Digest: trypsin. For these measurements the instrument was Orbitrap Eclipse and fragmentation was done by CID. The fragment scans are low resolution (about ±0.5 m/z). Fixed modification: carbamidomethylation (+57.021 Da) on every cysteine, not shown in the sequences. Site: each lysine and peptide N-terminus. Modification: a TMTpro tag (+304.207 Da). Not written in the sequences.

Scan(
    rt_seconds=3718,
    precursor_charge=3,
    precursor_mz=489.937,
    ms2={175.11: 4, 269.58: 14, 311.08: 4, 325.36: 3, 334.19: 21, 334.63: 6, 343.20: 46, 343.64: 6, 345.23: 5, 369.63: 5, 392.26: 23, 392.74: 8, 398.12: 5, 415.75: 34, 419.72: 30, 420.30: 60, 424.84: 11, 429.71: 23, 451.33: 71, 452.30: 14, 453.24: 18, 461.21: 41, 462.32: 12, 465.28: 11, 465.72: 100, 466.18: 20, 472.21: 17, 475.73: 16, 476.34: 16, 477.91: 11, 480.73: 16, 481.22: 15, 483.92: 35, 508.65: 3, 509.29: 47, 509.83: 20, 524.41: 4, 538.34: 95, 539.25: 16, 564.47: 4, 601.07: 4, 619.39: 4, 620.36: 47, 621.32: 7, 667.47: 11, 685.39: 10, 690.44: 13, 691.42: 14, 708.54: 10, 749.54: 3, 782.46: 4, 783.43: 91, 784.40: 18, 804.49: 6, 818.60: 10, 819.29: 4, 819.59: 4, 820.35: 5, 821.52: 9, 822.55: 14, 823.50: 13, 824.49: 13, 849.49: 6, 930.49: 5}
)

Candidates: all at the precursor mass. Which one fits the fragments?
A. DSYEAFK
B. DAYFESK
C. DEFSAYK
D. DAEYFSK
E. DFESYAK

D, DAEYFSK. Match counts for b and y ions: 4 for A, 8 for B, 6 for C, 11 for D and 6 for E.

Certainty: 0.99
Ions assigned: 343.20 y3++; 392.26 a1 or b4++; 420.30 b1; 424.84 y4++; 451.33 y1; 452.30 y1 isotope; 465.72 b5++; 483.92 precursor-H2O+++; 509.29 b6++; 538.34 y2; 539.25 y2 isotope; 620.36 b3; 621.32 b3 isotope; 667.47 y3-H2O; 685.39 y3; 783.43 b4; 784.40 b4 isotope; 930.49 b5